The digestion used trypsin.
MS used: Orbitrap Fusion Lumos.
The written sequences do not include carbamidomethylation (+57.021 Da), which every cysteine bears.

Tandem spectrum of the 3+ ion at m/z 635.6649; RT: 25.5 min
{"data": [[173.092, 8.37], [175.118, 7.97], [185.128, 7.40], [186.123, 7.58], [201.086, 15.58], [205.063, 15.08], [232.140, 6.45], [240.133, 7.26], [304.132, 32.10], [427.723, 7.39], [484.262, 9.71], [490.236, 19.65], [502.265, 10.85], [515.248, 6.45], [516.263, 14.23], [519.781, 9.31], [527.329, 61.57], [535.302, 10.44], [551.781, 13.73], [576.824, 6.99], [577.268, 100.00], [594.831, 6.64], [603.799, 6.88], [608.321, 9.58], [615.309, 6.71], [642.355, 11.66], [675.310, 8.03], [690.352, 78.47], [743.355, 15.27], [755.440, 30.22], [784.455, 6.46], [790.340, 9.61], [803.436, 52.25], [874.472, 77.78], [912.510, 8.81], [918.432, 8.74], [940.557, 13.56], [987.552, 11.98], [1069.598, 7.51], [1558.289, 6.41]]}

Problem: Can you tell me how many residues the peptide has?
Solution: 17 amino acid residues.

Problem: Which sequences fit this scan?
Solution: M[Oxidation]GVQKDDKIALISSNNR, 0.99

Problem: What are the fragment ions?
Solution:
175.118	y1
490.236	y4
577.268	y5
690.352	y6
803.436	y7
874.472	y8
987.552	y9
205.063	b2
304.132	b3
675.310	b6
790.340	b7
918.432	b8
516.263	b9 2+
551.781	b10 2+
608.321	b11 2+
240.133	b3-CH4SO
185.128	int. IA

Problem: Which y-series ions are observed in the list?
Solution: y1, y4, y5, y6, y7, y8 and y9.

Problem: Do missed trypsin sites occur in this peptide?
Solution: 2, C-terminal to K5 and K8.